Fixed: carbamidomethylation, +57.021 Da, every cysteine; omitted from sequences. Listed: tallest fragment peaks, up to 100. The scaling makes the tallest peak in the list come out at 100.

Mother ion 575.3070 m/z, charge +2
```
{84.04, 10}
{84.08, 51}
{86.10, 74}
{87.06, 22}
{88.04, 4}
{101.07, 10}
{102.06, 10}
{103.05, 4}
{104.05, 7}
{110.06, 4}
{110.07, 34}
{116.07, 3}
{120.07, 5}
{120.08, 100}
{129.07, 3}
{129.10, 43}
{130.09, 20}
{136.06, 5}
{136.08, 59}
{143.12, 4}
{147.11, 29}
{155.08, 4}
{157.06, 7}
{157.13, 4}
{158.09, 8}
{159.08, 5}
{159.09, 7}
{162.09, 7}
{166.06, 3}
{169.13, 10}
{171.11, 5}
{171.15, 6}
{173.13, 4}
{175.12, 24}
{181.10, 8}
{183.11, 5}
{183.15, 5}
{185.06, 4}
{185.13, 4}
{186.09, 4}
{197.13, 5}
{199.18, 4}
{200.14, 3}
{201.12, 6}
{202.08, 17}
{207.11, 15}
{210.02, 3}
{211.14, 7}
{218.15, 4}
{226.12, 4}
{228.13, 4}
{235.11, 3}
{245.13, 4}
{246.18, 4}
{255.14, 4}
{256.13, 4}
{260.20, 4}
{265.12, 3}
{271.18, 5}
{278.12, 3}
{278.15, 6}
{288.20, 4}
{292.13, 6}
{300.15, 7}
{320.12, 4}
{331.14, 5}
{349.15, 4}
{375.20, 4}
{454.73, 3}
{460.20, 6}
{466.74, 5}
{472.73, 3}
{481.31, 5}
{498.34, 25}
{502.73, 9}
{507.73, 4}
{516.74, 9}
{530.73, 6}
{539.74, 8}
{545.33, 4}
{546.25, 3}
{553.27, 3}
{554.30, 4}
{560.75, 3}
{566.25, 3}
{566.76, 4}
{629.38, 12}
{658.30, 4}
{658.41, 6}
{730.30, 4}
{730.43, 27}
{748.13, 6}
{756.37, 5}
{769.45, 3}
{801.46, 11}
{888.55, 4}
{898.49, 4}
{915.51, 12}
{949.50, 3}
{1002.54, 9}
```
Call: FSNATMPIIR (prob. 99%)
Molecular formula: C51H84N14O14S
Theoretical neutral mass: 1148.6012 Da
Share of listed intensity explained: 38%
Cleavages seen: 8 of 9
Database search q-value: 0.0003
Protein: 3-oxo-5-alpha-steroid 4-dehydrogenase, putative (PF3D7_1135900, Q8II05)
Protein's organism: Plasmodium falciparum
Measured neutral mass: 1148.599 Da
Fragment ions: L/I immonium (86.10) | N immonium (87.06) | M immonium (104.05) | F immonium (120.08) | y(1)-NH3 (158.09) | y(1) (175.12) | a(2) (207.11) | b(2) (235.11) | y(2)-NH3 (271.18) | y(2) (288.20) | b(3)-H2O (331.14) | b(3) (349.15) | y(4)-NH3 (481.31) | y(4) (498.34) | y(5) (629.38) | y(6) (730.43) | y(7) (801.46) | y(8)-NH3 (898.49) | y(8) (915.51) | y(9) (1002.54)

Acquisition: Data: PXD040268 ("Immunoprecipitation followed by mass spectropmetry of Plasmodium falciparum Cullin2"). Sampled organism(s): Plasmodium falciparum 3D7. Saponin-isolated parasites lysed in NP-40 buffer, anti-HA immunoprecipitation with protein A/G beads, SDS elution, in-gel stacking, trypsin digestion; LC-MS/MS on Q Exactive HF with HCD fragmentation. The sample: material: asexual blood-stage parasites (saponin-isolated); genotype: PfCullin-2-cDDHA knock-in (HA-tagged); treatment: bait PfCullin-2-HA; extract: anti-HA immunoprecipitate. Proteins were proteolysed with trypsin. MS2 spectra: HCD, acquired on Q Exactive HF.